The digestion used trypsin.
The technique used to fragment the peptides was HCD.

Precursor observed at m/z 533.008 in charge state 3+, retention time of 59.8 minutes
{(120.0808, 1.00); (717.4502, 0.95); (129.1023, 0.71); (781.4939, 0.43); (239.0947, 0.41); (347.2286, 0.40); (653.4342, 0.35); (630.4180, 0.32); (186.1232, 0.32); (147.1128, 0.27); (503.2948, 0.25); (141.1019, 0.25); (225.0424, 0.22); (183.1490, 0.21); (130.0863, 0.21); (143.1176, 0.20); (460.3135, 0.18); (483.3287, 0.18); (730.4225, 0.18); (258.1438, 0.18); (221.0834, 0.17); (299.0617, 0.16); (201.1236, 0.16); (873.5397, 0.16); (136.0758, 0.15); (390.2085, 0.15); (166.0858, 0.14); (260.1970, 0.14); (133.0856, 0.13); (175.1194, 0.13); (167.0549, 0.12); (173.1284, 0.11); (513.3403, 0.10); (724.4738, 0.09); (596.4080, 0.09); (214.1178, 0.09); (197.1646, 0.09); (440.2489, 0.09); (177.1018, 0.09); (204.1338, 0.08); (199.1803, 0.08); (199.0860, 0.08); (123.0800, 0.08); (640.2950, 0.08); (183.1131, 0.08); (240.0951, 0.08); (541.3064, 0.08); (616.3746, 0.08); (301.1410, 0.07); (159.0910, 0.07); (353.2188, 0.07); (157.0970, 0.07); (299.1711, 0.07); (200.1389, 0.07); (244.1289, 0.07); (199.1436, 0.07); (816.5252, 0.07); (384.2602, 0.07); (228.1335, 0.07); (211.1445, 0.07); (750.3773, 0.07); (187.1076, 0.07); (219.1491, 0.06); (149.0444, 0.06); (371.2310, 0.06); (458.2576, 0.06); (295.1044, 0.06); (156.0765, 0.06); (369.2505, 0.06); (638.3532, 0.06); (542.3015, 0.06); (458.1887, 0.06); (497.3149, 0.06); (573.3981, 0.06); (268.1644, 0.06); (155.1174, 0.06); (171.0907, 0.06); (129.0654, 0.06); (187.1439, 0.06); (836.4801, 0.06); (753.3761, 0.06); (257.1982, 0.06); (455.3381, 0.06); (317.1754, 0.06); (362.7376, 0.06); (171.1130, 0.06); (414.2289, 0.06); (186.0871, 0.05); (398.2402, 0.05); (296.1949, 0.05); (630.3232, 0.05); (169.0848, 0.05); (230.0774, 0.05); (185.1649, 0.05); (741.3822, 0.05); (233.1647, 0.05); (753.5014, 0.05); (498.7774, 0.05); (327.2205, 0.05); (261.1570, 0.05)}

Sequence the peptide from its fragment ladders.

The precursor at m/z 533.008, charge 3+, has a neutral mass of 1596.002 Da.

The y ions, taken from the C-terminus, build up from water plus a proton (19.018):
y1 147.1128: +128.0950 = K
y2 260.1970: +113.0842 = L/I
y3 347.2286: +87.0316 = S
y4 460.3135: +113.0849 = L/I
y5 573.3981: +113.0846 = L/I
y6 630.4180: +57.0199 = G
y7 717.4502: +87.0322 = S
y8 816.5252: +99.0750 = V
y9 873.5397: +57.0145 = G
Final y -> MH+: 723.47 = a gap that this step does not resolve

b series | from N-terminus | start H+ (1.007):
b1 186.1232: +185.1159 = K with the terminal +57.02
b3 384.2602: +198.1370 = maybe V + V
b4 483.3287: +99.0685 = V
b5 596.4080: +113.0793 = L/I
b6 653.4342: +57.0262 = G
b7 724.4738: +71.0396 = A
b8 781.4939: +57.0201 = G

Result: (cam)-K(198.1370 Da)VLGAGVSGLLSLK, incomplete where a mass is shown. Any L could be I.

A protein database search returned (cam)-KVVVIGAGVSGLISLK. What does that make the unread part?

VV accounts for the 198.1370 gap (calc. 198.137).
Total: 1595.997 Da calculated, 1596.002 Da from the precursor.

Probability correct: 85%
Explained peaks: 129.1023: y1-H2O, 130.0863: y1-NH3, 147.1128: y1, 186.0871: internal GAG, 186.1232: b1, 228.1335: internal AGV, 233.1647: b4-H2O++, 244.1289: internal GVS, 257.1982: a2, 258.1438: internal SGL, 260.1970: y2, 268.1644: b2-NH3, 299.1711: internal IGAG, 327.2205: b6++, 347.2286: y3, 362.7376: b7++, 369.2505: internal VVIG, 371.2310: internal SGLI, 384.2602: b3, 460.3135: y4, 483.3287: b4, 573.3981: y5, 596.4080: b5, 630.4180: y6, 653.4342: b6, 717.4502: y7, 724.4738: b7, 753.5014: a8, 781.4939: b8, 816.5252: y8, 873.5397: y9